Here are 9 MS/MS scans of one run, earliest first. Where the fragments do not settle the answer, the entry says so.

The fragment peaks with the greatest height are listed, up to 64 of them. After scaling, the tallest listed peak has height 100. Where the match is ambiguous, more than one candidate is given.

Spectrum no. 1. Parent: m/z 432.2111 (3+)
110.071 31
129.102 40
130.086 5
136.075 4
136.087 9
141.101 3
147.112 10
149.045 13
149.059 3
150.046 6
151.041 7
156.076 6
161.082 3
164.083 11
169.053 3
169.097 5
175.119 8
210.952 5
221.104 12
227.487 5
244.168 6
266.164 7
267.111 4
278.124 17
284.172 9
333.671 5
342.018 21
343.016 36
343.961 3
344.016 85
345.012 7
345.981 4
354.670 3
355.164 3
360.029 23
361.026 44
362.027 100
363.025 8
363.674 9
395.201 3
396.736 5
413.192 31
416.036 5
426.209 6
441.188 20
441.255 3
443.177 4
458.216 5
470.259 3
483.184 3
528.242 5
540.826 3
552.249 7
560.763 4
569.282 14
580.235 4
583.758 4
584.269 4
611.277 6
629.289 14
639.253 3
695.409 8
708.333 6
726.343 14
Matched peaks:
| m/z | ion |
|---|---|
| 147.112 | y1 +K |
| 284.172 | y2 +H |
| 528.242 | y4 +DE |
| 629.289 | y5 +T |
| 726.343 | y6 +P |
| 363.674 | y6^2 |
| 164.083 | b1 +(+26.02)-H |
| 221.104 | b2 +G |
| 278.124 | b3 +G |
| 441.188 | b4 +Y |
| 569.282 | b5 +K |
| 333.671 | b6^2 +P |
| 129.102 | y1-H2O |
| 130.086 | y1-NH3 |
| 395.201 | y3-H2O |
| 611.277 | y5-H2O |
| 708.333 | y6-H2O |
| 354.670 | y6-H2O^2 |
| 355.164 | y6-NH3^2 |
| 136.087 | a1 |
| 413.192 | a4 |
| 426.209 | p-H2O^3 |
| 443.177 | internal-PTDE |
| 483.184 | internal-TDEH |
| 580.235 | internal-PTDEH |
| 110.071 | H immonium |
| 136.075 | Y immonium |
Proposed peptides:
1. (+26.02)-HGGYKPTDEHK: 90%

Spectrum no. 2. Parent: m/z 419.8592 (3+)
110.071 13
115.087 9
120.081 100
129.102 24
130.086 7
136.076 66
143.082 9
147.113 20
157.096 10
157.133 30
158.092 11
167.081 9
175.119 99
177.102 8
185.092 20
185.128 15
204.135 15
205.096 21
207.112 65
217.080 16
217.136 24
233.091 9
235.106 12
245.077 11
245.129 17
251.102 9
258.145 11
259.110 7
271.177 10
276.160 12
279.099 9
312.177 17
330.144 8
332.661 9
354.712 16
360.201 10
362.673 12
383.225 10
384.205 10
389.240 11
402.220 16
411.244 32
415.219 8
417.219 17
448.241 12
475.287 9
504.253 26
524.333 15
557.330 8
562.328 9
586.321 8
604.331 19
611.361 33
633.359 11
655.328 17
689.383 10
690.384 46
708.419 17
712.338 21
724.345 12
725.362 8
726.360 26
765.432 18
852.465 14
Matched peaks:
| m/z | ion |
|---|---|
| 175.119 | y1 +R |
| 360.201 | y4 +GAG |
| 417.219 | y5 +G |
| 504.253 | y6 +S |
| 143.082 | b2 +AA |
| 158.092 | y1-NH3 |
| 115.087 | a2 |
| 120.081 | F immonium |
Proposed peptides:
1. AAFSSASMSGGAGR selected as M+1: 70%

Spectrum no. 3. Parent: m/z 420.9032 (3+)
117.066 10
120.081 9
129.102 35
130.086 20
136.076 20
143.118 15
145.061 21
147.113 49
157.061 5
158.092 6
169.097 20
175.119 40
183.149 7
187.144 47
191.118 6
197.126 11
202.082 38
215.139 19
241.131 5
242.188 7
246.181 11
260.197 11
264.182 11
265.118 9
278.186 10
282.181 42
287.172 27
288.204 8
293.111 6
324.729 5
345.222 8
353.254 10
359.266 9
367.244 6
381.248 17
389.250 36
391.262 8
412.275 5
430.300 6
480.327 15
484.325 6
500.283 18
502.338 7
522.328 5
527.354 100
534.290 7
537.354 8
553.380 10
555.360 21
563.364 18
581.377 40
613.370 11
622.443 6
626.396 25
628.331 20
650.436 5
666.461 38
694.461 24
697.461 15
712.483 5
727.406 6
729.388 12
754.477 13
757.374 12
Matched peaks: no ion series assigned
Proposed peptides: no peptide assigned

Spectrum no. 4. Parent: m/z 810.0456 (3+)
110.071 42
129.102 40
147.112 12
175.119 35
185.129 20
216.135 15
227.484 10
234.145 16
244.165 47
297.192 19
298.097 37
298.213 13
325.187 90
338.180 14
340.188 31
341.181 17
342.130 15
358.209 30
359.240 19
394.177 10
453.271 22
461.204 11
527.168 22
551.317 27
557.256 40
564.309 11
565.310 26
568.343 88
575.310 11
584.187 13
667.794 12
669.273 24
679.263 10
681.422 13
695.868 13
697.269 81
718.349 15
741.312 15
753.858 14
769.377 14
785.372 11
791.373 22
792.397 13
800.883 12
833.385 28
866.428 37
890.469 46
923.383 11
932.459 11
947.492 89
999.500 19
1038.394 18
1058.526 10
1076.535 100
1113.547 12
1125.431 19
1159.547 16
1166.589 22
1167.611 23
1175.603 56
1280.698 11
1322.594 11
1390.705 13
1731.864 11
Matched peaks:
| m/z | ion |
|---|---|
| 175.119 | y1 +R |
| 359.240 | y3 +AI |
| 575.310 | y5 +TD |
| 890.469 | y8 +PAF |
| 947.492 | y9 +G |
| 1076.535 | y10 +E |
| 1175.603 | y11 +V |
| 695.868 | y13^2 +SK |
| 1731.864 | y16 +PED |
| 866.428 | y16^2 |
| 298.097 | b2 +HC(+57.02) |
| 527.168 | b4 +NN(+0.98) |
| 584.187 | b5 +G |
| 697.269 | b6 +I |
| 1038.394 | b9 +PED |
| 1125.431 | b10 +S |
| 741.312 | b13^2 +KVE |
| 1058.526 | y10-H2O |
| 679.263 | b6-H2O |
| 667.794 | b12-H2O^2 |
| 669.273 | a6 |
| 185.129 | internal-AI |
| 216.135 | internal-SK |
| 340.188 | internal-IPE |
| 342.130 | internal-PED |
| 557.256 | internal-PEDSK |
| 110.071 | H immonium |
Proposed peptides:
1. HC(+57.02)NN(+0.98)GIPEDSKVEGPAFTDAIR: 85%
2. HC(+57.02)N(+0.98)NGIPEDSKVEGPAFTDAIR: 15%
Too few site-determining ions to place the modification firmly.

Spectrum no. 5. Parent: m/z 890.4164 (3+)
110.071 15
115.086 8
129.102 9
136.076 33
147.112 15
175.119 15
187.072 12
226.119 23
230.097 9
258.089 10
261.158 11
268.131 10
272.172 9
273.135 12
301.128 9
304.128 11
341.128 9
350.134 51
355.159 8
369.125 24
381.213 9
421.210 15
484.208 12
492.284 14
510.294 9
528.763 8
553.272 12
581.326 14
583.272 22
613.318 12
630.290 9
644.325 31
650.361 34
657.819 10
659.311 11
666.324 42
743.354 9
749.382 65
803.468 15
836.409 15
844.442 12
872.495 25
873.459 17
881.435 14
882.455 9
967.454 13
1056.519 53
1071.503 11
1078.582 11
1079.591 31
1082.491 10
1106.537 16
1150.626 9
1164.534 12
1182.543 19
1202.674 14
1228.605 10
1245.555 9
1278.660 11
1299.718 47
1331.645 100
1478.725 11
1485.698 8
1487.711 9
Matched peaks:
| m/z | ion |
|---|---|
| 147.112 | y1 +K |
| 644.325 | y6 |
| 844.442 | y8 +SL |
| 1056.519 | y10 +PD |
| 528.763 | y10^2 |
| 1228.605 | y12 +TA |
| 1485.698 | y14 +PC(+57.02) |
| 743.354 | y14^2 |
| 836.409 | b7 |
| 967.454 | b8 +M |
| 1182.543 | b10 +SQ |
| 129.102 | y1-H2O |
| 1164.534 | b10-H2O |
| 110.071 | H immonium |
Proposed peptides:
1. LSHPC(+57.02)QLMSQPC(+57.02)TAPDSLPEAAEK selected as M+2: 90%

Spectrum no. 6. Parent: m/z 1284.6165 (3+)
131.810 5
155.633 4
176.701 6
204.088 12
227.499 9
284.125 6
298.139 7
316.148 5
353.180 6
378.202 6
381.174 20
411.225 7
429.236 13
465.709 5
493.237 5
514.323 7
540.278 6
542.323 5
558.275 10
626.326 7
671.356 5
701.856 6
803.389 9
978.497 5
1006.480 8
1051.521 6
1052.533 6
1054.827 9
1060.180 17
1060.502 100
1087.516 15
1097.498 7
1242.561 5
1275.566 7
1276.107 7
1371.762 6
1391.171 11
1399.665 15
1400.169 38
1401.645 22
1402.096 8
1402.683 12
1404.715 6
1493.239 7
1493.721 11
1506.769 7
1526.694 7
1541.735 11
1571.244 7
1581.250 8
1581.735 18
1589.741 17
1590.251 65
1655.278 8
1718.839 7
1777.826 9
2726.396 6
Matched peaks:
| m/z | ion |
|---|---|
| 378.202 | y4 |
| 493.237 | y5 +D |
| 803.389 | y9 |
| 1402.683 | y14 |
| 701.856 | y14^2 |
| 1087.516 | y21^2 |
| 1400.169 | y28^2 |
| 1541.735 | y31^2 +PGE |
| 1590.251 | y32^2 +P |
| 429.236 | b4 |
| 542.323 | b5 +L |
| 671.356 | b6 +E |
| 1051.521 | b10 |
| 1391.171 | y28-H2O^2 |
| 1581.250 | y32-H2O^2 |
| 1581.735 | y32-NH3^2 |
| 411.225 | b4-H2O |
| 284.125 | internal-PGE |
| 1052.533 | b10 isotope |
Proposed peptides:
1. LLDSLEPPGEPGPSSSIPEN(+0.98)DTVDGREEKPAAADSSGK selected as M+2: 30%
2. LLDSLEPPGEPGPSSSIPENDTVDGREEKPAAADSSGK selected as M+3: 30%
Deamidation and a 13C precursor both add about 1 Da.

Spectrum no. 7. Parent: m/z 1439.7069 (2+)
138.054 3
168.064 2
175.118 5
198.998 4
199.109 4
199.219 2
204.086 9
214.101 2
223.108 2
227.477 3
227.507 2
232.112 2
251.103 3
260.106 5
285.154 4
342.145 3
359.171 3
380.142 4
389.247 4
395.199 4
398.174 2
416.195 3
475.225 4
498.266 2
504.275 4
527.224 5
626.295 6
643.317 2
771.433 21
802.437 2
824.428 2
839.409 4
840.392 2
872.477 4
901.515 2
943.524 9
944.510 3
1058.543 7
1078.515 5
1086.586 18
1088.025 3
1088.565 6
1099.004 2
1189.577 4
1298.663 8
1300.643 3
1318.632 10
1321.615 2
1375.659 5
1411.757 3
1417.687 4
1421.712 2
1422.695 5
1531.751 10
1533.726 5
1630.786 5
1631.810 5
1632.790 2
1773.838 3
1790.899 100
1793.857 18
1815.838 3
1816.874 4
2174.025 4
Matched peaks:
| m/z | ion |
|---|---|
| 175.118 | y1 +R |
| 389.247 | y3 +LT |
| 504.275 | y4 +D |
| 771.433 | y7 +PGI |
| 872.477 | y8 +T |
| 943.524 | y9 +A |
| 1058.543 | y10 +D |
| 1189.577 | y11 +M |
| 1318.632 | y12 +E |
| 1417.687 | y13 +V |
| 1531.751 | y14 +N |
| 1630.786 | y15 +V |
| 285.154 | internal-VGQ |
Proposed peptides:
1. MKEFSNQVVGQVNVEMDATPGIDLTR: 90%

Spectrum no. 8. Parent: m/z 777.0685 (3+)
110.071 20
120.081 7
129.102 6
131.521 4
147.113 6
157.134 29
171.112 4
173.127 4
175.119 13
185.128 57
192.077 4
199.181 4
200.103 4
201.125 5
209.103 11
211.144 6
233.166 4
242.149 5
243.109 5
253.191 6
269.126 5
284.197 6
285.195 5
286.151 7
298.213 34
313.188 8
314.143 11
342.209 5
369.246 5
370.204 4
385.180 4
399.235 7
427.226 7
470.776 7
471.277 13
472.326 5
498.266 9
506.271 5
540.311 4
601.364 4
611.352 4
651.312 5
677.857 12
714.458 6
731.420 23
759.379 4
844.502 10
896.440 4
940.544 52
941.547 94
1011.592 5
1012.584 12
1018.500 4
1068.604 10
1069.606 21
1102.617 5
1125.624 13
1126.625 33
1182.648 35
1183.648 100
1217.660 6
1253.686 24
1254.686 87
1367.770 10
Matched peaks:
| m/z | ion |
|---|---|
| 175.119 | y1 +R |
| 506.271 | y4 +PSF |
| 731.420 | y6 +PK |
| 844.502 | y7 +L |
| 209.103 | b2 +AH |
| 651.312 | b6 |
| 1183.648 | y10-H2O |
| 313.188 | internal-KPS |
| 110.071 | H immonium |
| 120.081 | F immonium |
Proposed peptides:
1. AHAEEIFSLEEEVLPKPSFR selected as M+1: 70%

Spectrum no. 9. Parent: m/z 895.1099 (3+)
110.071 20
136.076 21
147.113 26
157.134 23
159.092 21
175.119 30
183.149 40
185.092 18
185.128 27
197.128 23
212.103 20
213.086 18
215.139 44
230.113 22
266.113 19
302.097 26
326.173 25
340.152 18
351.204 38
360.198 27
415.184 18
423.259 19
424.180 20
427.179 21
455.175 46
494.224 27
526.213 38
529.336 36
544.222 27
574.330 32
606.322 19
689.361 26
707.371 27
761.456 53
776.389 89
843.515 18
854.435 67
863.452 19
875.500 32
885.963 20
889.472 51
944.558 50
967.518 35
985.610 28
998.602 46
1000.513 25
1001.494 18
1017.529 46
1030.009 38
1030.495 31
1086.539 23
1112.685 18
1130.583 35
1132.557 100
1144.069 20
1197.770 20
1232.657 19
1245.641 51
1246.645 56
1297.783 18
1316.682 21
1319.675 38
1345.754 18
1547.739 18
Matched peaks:
| m/z | ion |
|---|---|
| 147.113 | y1 +K |
| 998.602 | y9 |
| 1297.783 | y11 +WI |
| 885.963 | y15^2 |
| 1001.494 | y17^2 +AC(+57.02) |
| 1030.009 | y18^2 +G |
| 1086.539 | y19^2 +L |
| 1144.069 | y20^2 +D |
| 266.113 | b3-H2O |
| 494.224 | b5-H2O |
| 159.092 | W immonium |
Proposed peptides:
1. EGPIDLGAC(+57.02)N(+0.98)QDDWISAVRPVIEK: 70%
2. EGPIDLGAC(+57.02)NQ(+0.98)DDWISAVRPVIEK: 10%
Too few site-determining ions to place the modification firmly.

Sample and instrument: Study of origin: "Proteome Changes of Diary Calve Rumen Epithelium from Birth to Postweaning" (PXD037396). The sample under study is from Bos taurus. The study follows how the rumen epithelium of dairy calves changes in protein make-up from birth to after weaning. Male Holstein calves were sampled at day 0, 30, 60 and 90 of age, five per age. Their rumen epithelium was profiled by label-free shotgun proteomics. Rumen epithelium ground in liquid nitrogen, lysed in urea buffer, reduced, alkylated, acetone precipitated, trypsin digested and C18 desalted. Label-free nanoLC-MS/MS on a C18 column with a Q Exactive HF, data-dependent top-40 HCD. Sample details: strain: Holstein; material: rumen epithelium. Proteins were proteolysed with trypsin. Tandem mass spectra were obtained on Q Exactive HF by means of HCD fragmentation.